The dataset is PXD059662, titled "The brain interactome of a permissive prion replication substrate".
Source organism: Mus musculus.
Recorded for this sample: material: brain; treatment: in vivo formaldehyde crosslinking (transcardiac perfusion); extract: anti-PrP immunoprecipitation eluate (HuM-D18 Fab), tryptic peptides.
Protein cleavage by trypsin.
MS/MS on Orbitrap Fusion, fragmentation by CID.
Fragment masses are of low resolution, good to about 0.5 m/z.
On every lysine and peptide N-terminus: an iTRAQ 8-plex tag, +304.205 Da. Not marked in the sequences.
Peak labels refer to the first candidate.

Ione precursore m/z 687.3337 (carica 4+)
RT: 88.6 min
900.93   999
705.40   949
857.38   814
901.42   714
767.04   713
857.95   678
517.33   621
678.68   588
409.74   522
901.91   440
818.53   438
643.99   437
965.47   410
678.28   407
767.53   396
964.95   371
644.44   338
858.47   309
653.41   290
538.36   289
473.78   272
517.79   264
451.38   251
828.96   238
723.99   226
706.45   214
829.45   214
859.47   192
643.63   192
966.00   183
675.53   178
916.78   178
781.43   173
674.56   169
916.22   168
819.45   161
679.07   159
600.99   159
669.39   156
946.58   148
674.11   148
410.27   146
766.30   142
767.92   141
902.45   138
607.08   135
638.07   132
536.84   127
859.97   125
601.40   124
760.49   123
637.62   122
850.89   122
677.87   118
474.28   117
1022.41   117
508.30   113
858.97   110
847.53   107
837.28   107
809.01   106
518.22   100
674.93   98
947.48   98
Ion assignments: y1 +K 451.38, y2 +S 538.36, y3 +D 653.41, y4 +Q 781.43, y12(2+) 828.96, y13(2+) +G 857.38, y14(2+) +S 900.93, y15(2+) +Q 964.95, b4 705.40, b5 +L 818.53, b6 +Q 946.58, b4 13C 706.45, b5 13C 819.45, b6 13C 947.48
Candidates, best first:
1) VDN(+0.98)ALQSGN(+0.98)SQESVTEQDSK | long shot, 35%
2) VDN(+0.98)ALQSGNSQ(+0.98)ESVTEQDSK | long shot, 25%
3) VDN(+0.98)ALQSGNSQESVTEQ(+0.98)DSK | long shot, 5%
4) anything else | long shot, 35%
Localization is not certain.
Neutral mass: 2745.306 Da